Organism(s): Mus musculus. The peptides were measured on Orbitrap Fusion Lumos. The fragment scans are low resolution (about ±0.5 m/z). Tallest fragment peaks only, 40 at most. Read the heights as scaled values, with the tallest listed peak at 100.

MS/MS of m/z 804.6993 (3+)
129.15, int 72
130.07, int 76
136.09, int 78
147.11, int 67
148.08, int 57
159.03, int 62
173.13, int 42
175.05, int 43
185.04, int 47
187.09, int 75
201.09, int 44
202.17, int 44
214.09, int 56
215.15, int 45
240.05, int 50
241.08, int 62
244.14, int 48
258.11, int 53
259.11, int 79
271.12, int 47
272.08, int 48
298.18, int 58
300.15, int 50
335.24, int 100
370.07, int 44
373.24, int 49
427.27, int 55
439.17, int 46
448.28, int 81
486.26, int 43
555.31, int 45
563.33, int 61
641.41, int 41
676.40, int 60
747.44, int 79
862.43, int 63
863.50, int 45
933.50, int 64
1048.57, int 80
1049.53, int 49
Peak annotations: 129.15 y1-H2O; 147.11 y1; 202.17 b2; 271.12 b3-H2O; 335.24 y3; 448.28 y4; 555.31 b5; 563.33 y5; 676.40 y6; 747.44 y7; 862.43 y8; 933.50 y9; 1048.57 y10; 1049.53 y10 isotope
Top candidate: SNSVS[+79.9663]PSPSLEQADADALDISTK
Conf.: 45%
Other contenders: SNSVSPS[+79.9663]PSLEQADADALDISTK (35%); SNSVSPSPS[+79.9663]LEQADADALDISTK (20%)
Positional isomers that this scan does not fully resolve.
Organism: Mus musculus